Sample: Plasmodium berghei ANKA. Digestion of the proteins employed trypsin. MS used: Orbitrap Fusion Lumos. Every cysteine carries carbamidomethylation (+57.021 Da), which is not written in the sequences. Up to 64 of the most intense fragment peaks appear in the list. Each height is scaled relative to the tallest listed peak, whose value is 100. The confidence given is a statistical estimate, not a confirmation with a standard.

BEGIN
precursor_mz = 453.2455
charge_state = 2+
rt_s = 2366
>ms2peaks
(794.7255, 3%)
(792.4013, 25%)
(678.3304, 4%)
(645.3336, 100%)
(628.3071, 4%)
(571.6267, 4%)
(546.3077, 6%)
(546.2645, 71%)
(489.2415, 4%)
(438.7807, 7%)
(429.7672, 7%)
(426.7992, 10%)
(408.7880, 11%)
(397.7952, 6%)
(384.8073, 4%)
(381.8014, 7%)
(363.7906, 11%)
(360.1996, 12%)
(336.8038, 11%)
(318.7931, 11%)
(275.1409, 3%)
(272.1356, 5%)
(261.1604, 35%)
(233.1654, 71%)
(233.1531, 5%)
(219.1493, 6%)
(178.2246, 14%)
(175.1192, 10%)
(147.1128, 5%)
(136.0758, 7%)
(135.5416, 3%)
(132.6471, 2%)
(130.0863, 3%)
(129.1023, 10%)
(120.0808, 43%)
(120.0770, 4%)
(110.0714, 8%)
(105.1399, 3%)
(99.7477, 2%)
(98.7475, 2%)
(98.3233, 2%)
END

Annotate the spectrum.
645.33  y6
546.26  y5
233.17  a2
120.08  F immonium
261.16  b2
792.40  y7
360.20  y3
175.12  y1
272.14  y2-NH3
628.31  y6-NH3
489.24  y4

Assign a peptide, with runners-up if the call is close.
LFVGEANR
Confidence in the match: 99%

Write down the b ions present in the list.
b2.

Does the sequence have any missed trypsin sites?
None present.

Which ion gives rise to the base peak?
At m/z 645.3336 the ion is y6, which denotes the last 6 residues (VGEANR), charge 1+.

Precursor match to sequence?
The deviation from the calculated m/z of 453.2456 is -0.2 ppm.